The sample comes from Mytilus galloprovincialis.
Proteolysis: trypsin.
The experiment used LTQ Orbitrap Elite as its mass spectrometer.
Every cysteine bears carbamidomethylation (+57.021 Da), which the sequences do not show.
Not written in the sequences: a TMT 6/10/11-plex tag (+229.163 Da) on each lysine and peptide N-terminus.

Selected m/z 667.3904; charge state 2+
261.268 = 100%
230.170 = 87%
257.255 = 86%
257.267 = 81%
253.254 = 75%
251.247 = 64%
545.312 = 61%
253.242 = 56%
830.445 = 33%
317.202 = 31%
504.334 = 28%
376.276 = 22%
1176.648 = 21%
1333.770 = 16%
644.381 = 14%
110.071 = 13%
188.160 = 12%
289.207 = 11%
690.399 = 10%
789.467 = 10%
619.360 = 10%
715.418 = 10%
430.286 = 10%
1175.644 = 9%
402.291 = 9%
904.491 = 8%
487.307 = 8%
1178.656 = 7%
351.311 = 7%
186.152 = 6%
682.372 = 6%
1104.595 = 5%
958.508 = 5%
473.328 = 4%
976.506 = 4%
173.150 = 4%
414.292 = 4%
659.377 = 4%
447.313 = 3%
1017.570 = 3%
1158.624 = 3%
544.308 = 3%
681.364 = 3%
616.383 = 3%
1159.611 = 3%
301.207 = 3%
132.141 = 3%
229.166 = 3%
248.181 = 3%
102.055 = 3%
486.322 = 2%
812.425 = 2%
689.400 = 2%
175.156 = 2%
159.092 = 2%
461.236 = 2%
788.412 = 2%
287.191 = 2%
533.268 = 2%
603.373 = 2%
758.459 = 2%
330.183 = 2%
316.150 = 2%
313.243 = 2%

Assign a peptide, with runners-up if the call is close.
  SIDVADQK | very strong

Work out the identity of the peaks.
376.276: y1 +K, 504.334: y2 +Q, 619.360: y3 +D, 690.399: y4 +A, 789.467: y5 +V, 904.491: y6 +D, 1017.570: y7 +I, 317.202: b1 +S, 430.286: b2 +I, 545.312: b3 +D, 644.381: b4 +V, 715.418: b5 +A, 830.445: b6 +D, 958.508: b7 +Q, 486.322: y2-18, 487.307: y2-17, 289.207: a1, 402.291: a2, 616.383: a4, 1333.770: parent, 230.170: whole tag